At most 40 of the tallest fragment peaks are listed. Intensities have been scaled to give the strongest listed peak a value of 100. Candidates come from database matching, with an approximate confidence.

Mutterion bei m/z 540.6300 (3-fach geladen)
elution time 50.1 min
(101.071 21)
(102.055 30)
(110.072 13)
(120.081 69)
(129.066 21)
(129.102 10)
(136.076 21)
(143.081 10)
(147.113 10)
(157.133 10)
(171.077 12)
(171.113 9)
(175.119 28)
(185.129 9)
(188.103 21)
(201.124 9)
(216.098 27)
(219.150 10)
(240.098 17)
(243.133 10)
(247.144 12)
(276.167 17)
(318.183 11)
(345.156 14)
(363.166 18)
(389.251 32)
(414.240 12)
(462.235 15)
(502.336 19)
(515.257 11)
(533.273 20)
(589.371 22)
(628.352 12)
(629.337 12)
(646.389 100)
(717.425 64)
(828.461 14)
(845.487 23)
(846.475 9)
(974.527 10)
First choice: NTFVALEQAGSLLTR (confident, 99%)
Theoretical neutral mass: 1618.8679 Da | Mass error: +0.2 ppm | Backbone bonds with an ion: 13 of 14 | Observed mass: 1618.868 Da
Fragment assignments:
(101.071 21) [Q immonium]
(102.055 30) [E immonium]
(110.072 13) [unassigned]
(120.081 69) [F immonium]
(129.066 21) [internal AG]
(129.102 10) [unassigned]
(136.076 21) [unassigned]
(143.081 10) [unassigned]
(147.113 10) [unassigned]
(157.133 10) [internal AL-28]
(171.077 12) [unassigned]
(171.113 9) [internal VA]
(175.119 28) [y(1)]
(185.129 9) [internal AL]
(188.103 21) [a(2)]
(201.124 9) [internal SL]
(216.098 27) [b(2)]
(219.150 10) [internal FV-28]
(240.098 17) [unassigned]
(243.133 10) [internal LE]
(247.144 12) [internal FV]
(276.167 17) [y(2)]
(318.183 11) [internal FVA]
(345.156 14) [b(3)-18]
(363.166 18) [b(3)]
(389.251 32) [y(3)]
(414.240 12) [y(8)-18^2]
(462.235 15) [b(4)]
(502.336 19) [y(4)]
(515.257 11) [b(5)-18]
(533.273 20) [b(5)]
(589.371 22) [y(5)]
(628.352 12) [b(6)-18]
(629.337 12) [unassigned]
(646.389 100) [y(6)]
(717.425 64) [y(7)]
(828.461 14) [y(8)-17]
(845.487 23) [y(8)]
(846.475 9) [unassigned]
(974.527 10) [y(9)]

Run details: The sample was digested using trypsin. Spectra were acquired on Q Exactive.